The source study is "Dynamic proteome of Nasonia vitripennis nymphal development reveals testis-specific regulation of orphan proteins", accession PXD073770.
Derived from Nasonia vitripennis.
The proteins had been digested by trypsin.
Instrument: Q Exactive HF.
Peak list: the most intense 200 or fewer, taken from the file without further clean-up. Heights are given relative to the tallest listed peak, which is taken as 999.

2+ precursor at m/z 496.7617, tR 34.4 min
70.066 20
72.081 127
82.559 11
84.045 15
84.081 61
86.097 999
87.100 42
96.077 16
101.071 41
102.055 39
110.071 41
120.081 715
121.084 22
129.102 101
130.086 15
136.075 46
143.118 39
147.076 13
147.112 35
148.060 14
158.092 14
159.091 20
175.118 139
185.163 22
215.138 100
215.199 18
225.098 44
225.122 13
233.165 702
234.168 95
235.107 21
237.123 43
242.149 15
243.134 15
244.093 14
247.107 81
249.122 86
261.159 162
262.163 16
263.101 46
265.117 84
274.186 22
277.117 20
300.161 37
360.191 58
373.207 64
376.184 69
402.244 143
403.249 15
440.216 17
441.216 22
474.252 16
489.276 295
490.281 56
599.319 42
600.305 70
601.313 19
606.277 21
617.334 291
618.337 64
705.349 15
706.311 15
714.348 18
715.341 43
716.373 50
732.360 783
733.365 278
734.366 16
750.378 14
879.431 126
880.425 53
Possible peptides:
1. LFDQSGAVR (prob. 99%)
PTMs: none; Molecular formula: C43H69N13O14; Monoisotopic mass: 991.5087 Da; Matched intensity: 80%; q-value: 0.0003; Protein: HEAT repeat-containing protein 2 (100124160, A0A7M7LV92); Taxon: Nasonia vitripennis
Annotation:
72.081,imm. V
84.045,imm. Q-NH3
86.097,imm. L/I
87.100,imm. L/I iso1
101.071,imm. Q
120.081,imm. F
121.084,imm. F iso1
158.092,y1-NH3
175.118,y1
233.165,a2
234.168,a2 iso1
235.107,internal FD-CO
244.093,internal DQ
261.159,b2
262.163,b2 iso1
263.101,internal FD
274.186,y2
376.184,b3
402.244,y4
403.249,y4 iso1
440.216,y8++
489.276,y5
490.281,y5 iso1
599.319,y6-H2O
600.305,y6-NH3
601.313,y6-NH3 iso1
617.334,y6
618.337,y6 iso1
714.348,y7-H2O
715.341,y7-NH3
732.360,y7
733.365,y7 iso1
734.366,y7 iso2
879.431,y8